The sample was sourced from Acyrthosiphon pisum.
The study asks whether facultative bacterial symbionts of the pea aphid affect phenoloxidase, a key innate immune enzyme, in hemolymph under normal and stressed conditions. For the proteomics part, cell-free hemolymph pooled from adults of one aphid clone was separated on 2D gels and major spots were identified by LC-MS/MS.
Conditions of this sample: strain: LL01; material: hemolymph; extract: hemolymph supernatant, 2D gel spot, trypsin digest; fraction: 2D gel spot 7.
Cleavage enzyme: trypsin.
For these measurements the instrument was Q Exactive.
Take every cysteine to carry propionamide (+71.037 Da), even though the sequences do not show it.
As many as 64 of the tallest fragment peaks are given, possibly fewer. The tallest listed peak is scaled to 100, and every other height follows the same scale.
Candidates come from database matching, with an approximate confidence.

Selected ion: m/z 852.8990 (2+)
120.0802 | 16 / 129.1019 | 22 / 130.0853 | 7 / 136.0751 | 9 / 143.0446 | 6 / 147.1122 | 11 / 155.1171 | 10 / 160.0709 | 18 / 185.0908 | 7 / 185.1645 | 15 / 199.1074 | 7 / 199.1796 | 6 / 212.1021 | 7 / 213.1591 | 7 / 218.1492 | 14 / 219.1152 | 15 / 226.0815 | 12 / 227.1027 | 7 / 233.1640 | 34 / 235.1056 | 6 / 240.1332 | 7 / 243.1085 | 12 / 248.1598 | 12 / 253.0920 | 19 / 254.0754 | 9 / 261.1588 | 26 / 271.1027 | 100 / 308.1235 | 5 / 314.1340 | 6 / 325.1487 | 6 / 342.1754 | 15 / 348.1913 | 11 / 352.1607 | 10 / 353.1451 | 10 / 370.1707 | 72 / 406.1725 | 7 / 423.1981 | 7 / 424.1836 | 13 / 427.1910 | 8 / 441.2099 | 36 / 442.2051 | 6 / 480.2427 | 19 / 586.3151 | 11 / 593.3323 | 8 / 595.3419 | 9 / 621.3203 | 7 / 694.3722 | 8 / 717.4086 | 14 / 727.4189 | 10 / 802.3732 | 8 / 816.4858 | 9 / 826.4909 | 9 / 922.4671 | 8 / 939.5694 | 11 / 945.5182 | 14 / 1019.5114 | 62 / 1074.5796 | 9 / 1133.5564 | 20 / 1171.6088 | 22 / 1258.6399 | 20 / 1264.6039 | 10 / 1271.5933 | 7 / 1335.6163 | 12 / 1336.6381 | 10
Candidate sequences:
1. [+27.9949]-NQVAMNPNNTIFDAK (more likely than not, 75%)
Annotated peaks:
271.10	b2
370.17	b3
1019.51	y9
441.21	b4
233.16	internal-IF-CO
261.16	internal-IF
129.10	y1-H2O
1133.56	y10
253.09	b2-H2O
480.24	y4
120.08	imm F
342.18	a3
218.15	y2
424.18	b4-NH3
243.11	a2
147.11	y1
1264.60	y11
353.15	b3-NH3
352.16	b3-H2O
254.08	b2-NH3
427.19	internal-PNNT
593.33	y5
922.47	y8
694.37	y6
212.10	internal-NP
130.09	y1-NH3
423.20	b4-H2O
143.04	b1